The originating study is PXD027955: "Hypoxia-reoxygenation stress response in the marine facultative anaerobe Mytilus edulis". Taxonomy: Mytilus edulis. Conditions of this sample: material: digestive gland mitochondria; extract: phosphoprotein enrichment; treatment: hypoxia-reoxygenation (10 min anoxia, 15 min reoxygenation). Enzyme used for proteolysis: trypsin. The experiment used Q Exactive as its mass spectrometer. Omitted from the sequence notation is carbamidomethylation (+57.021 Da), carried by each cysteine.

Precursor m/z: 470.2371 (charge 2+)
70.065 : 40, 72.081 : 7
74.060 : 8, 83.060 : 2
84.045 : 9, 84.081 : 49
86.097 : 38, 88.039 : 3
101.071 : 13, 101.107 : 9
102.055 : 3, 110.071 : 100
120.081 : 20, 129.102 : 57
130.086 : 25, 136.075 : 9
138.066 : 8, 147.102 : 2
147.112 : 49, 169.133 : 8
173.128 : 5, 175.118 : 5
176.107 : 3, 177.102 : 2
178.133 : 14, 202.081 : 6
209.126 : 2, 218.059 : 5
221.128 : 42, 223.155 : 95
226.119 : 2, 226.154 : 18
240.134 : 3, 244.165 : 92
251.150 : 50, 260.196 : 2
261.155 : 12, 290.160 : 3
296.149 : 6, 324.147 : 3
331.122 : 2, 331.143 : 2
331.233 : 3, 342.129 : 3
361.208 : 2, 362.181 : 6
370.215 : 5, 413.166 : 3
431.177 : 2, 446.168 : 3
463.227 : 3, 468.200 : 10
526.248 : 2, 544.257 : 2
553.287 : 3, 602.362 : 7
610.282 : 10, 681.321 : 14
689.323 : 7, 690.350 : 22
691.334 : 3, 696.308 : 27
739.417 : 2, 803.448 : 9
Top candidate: HIGCIDPK
Confidence in the match: highly likely
Modifications: only the fixed ones | Formula: C40H66N12O12S | Bond coverage: 4 of 7 | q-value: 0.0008 | Measured neutral mass: 938.460 Da | Order taken from the database: H1-I2, G3-C4, I5-D6
Annotated peaks:
70.065 → imm. P
84.081 → imm. K-NH3
86.097 → imm. L/I
88.039 → imm. D
101.107 → imm. K
110.071 → imm. H
129.102 → y1-H2O
130.086 → y1-NH3
147.112 → y1
218.059 → int. GC
223.155 → a2
226.154 → y2-H2O
244.165 → y2
251.150 → b2
290.160 → b3-H2O
331.143 → int. IGC
446.168 → int. GCID
468.200 → b4
689.323 → y6
696.308 → b6